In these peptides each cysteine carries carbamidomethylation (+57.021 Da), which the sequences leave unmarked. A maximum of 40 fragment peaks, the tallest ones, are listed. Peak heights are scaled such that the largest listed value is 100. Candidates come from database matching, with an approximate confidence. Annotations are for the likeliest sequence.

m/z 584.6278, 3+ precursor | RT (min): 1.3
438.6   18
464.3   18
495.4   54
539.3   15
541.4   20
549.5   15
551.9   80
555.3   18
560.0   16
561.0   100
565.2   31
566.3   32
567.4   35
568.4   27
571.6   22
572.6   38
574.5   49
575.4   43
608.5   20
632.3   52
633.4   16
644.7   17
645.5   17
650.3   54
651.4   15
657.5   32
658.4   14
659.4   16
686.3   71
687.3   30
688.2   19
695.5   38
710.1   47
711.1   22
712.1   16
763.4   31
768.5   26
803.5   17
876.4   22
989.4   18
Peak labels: 438.6 [b7 2+ or y7 2+], 464.3 [y4], 495.4 [b8 2+], 551.9 [b9 2+], 561.0 [y9 2+], 632.3 [b5], 633.4 [b5 M+1], 644.7 [b10 2+], 650.3 [y5], 651.4 [y5 M+1], 695.5 [b11 2+], 763.4 [y6], 803.5 [b13 2+], 876.4 [b7 or y7], 989.4 [b8]
Best hit: HMYTVPFLLWTSEK, confident
Elemental formula: C84H122N18O21S; Monoisotopic mass: 1750.8753 Da; Precursor error: -7.8 ppm; Share of listed intensity explained: 44%; Backbone bonds with an ion: 6 of 13; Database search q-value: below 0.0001; Order not shown by the fragments: H1-V5, P6-L8, S12-E13

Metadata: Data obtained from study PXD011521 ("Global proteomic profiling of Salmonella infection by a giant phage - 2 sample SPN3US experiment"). Digestion protease: trypsin. The instrument was LTQ Orbitrap Velos. Fragment m/z values are accurate only to about 0.5.